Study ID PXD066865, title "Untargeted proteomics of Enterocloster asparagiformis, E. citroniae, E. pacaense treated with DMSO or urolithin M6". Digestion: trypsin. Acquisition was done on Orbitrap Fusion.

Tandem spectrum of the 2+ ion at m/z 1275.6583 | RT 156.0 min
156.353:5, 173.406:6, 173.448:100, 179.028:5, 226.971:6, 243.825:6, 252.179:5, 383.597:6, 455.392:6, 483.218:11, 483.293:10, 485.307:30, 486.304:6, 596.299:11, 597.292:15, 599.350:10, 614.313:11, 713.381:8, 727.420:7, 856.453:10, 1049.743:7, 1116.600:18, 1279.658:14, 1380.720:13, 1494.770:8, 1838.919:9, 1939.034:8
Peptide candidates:
1) TAVDNIVSEQLTYFLEQNPGIAK, high
Chemical formula: C114H180N28O38 | Error: +0.3 ppm | Intensity explained: 43% | Species: Enterocloster citroniae
Peak assignments: 483.218 -> b5-H2O, 485.307 -> y5, 596.299 -> b6-H2O, 597.292 -> b6-NH3, 599.350 -> y6, 614.313 -> b6, 713.381 -> b7, 856.453 -> y8, 1116.600 -> y10, 1279.658 -> y11, 1380.720 -> y12